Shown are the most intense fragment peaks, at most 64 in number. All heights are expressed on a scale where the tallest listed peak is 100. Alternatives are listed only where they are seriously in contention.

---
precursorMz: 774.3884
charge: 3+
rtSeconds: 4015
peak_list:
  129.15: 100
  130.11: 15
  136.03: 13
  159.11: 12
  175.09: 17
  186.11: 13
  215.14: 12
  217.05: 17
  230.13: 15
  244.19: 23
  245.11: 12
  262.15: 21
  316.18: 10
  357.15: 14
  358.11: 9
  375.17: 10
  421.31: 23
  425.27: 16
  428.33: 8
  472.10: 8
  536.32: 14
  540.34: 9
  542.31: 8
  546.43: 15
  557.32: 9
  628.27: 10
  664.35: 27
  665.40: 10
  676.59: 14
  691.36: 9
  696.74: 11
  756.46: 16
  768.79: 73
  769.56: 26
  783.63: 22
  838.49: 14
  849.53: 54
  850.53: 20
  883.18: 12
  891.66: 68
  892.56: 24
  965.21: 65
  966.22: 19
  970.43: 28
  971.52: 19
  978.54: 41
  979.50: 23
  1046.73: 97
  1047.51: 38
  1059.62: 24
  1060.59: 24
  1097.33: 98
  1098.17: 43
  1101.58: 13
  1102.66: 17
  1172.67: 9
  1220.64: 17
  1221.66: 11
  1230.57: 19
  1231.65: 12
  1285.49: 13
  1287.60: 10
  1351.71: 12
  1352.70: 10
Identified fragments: 175.09 y1 +R, 421.31 y3 +VF, 536.32 y4 +D, 664.35 y5 +Q, 849.53 y7 +GK, 425.27 y7^2, 978.54 y8 +E, 546.43 y9^2 +L, 1220.64 y10 +E, 1351.71 y11 +M, 676.59 y11^2, 783.63 y13^2 +LT, 891.66 y15^2 +SE, 965.21 y16^2 +F, 1046.73 y17^2 +Y, 1097.33 y18^2 +T, 230.13 b2 +KT, 540.34 b4 +YF, 970.43 b8, 1101.58 b9 +M, 1230.57 b10 +E, 375.17 b3-H2O, 542.31 b9-H2O^2, 756.46 b6 or b13-H2O^2, 768.79 parent-H2O^3, 136.03 Y immonium, 665.40 y5 isotope, 850.53 y7 isotope, 971.52 b8 isotope, 979.50 y8 isotope, 1221.66 y10 isotope, 1231.65 b10 isotope, 1352.70 y11 isotope
Top hit: KTYFSELTMELEGKQDVFR (very high, 99%)
Modified residues: none; Molecular formula: C104H161N25O33S; Calculated mass: 2320.1409 Da; Error: +1.0 ppm; Bonds covered: 14 of 18; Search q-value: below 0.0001; Protein match: Microtubule-actin cross-linking factor 1, isoforms 1/2/3/4 (Macf1, Q9QXZ0); Organism: Mus musculus; Order not fixed by the main ion series: S5-E6, L7-T8, G13-K14, V17-F18

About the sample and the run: Biological source: Mus musculus. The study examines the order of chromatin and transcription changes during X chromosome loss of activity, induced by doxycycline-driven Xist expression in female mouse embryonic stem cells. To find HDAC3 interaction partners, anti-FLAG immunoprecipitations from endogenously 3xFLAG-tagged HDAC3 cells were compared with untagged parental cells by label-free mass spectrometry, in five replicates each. The peptides come from proteins digested with trypsin. The instrument in this experiment was Orbitrap Fusion; ions were fragmented by HCD. Expect fragment mass errors of up to 0.5 m/z.